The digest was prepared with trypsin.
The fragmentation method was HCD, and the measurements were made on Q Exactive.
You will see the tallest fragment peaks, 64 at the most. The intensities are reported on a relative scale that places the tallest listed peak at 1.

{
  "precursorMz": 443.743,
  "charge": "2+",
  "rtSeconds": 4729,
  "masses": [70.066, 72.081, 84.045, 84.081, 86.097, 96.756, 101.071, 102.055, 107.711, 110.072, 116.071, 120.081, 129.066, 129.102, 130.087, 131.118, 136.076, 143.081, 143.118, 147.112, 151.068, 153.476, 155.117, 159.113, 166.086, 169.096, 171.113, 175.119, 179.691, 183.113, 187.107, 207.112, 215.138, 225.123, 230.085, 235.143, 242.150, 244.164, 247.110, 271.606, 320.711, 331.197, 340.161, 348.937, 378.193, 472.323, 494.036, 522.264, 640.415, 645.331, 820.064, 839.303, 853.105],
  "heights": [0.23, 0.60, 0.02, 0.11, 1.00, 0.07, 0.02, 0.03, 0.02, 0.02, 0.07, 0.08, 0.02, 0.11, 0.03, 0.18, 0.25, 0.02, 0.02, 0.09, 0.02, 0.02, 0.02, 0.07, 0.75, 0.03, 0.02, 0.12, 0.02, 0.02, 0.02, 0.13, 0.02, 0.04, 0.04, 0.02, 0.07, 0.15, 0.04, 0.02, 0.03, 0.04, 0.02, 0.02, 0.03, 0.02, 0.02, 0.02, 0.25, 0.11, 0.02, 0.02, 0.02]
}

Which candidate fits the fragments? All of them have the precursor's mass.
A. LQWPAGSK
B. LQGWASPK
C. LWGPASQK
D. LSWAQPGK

B; LQGWASPK.

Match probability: 0.85
Peak assignments: 147.112: y1 +K, 244.164: y2 +P, 331.197: y3 +S, 645.331: y6 +GWA, 242.150: b2 +LQ, 129.102: y1-H2O, 130.087: y1-NH3, 378.193: y7-H2O^2, 225.123: b2-NH3, 70.066: immonium P, 84.045: immonium Q-NH3, 84.081: immonium K-NH3, 86.097: immonium L/I, 101.071: immonium Q